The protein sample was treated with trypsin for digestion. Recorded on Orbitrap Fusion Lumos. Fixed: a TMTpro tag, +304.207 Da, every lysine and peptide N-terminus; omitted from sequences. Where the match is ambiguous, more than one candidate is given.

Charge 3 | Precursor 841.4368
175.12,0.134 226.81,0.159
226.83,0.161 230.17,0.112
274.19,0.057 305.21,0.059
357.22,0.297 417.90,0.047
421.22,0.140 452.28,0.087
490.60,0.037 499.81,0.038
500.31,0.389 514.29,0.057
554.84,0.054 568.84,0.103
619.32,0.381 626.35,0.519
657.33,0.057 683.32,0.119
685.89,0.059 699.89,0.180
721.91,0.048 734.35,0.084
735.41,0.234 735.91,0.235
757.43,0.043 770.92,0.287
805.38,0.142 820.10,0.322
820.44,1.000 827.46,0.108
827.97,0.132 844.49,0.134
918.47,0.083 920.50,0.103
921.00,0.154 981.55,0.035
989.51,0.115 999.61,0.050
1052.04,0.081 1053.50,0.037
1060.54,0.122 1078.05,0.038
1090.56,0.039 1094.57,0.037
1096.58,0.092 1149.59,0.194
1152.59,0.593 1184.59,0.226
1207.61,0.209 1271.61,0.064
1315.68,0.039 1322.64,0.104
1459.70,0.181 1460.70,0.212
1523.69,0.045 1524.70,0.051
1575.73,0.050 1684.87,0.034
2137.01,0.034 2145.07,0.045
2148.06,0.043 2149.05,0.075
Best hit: FKDHDFAAIADFDM(ox)VR (99%)
Molecular formula: C102[13C]14H174N24[15N]4O32S | Monoisotopic mass: 2521.2921 Da | Residues the ladder does not order: K2-D3, A10-D11, F12-D13
Marked peaks: 175.12 = y1, 274.19 = y2, 305.21 = intact tag, 357.22 = y3-CH4SO, 421.22 = y3, 452.28 = b1, 500.31 = b3^2, 568.84 = b4^2, 619.32 = y5-CH4SO, 626.35 = b5^2, 683.32 = y5, 699.89 = b6^2, 734.35 = y6-CH4SO, 735.41 = b7^2, 735.91 = b7^2+i, 770.92 = b8^2, 805.38 = y7-CH4SO, 820.10 = prec-CH4SO^3, 827.46 = b9^2, 827.97 = b9^2+i, 918.47 = y8-CH4SO, 920.50 = b11^2, 921.00 = b11^2+i, 989.51 = y9-CH4SO, 999.61 = b3, 1053.50 = y9, 1060.54 = y10-CH4SO, 1207.61 = y11-CH4SO, 1271.61 = y11, 1322.64 = y12-CH4SO, 1459.70 = y13-CH4SO, 1460.70 = y13-CH4SO+i, 1523.69 = y13, 1524.70 = y13+i